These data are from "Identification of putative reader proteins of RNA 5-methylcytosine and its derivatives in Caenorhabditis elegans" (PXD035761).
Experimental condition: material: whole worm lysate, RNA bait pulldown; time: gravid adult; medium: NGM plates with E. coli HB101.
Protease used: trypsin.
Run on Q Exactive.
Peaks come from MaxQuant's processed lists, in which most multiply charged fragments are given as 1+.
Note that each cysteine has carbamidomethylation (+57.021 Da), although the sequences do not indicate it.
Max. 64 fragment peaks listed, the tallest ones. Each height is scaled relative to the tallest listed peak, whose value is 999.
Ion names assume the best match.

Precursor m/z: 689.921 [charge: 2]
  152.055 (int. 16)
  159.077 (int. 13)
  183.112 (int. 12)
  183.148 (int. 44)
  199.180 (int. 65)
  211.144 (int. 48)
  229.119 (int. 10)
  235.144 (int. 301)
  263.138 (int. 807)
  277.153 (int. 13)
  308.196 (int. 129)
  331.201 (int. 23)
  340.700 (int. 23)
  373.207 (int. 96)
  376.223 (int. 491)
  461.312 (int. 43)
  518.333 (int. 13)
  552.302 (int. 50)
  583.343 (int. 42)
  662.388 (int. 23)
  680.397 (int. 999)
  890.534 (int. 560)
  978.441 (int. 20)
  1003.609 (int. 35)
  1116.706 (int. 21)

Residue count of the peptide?
Number of residues: 12.

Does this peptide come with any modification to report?
None.

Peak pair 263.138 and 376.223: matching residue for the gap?
A difference of 113.085 is observed; it matches leucine or isoleucine (L/I), residue mass 113.084.

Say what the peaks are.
{"373.207": "y3 +PEK", "583.343": "y5 +PL", "680.397": "y6 +P", "340.700": "y6++", "890.534": "y8 +PI", "1003.609": "y9 +I", "1116.706": "y10 +L", "263.138": "b2 +YV", "376.223": "b3 +L", "662.388": "y6-H2O", "235.144": "a2", "183.148": "internal IP-CO", "211.144": "internal IP", "308.196": "internal PIP", "518.333": "internal PIPPL"}

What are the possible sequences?
YVLIPIPPLPEK (prob. 99%)

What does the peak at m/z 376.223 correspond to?
m/z 376.223 is labelled b3, which refers to the first 3 residues (YVL), charge 1+.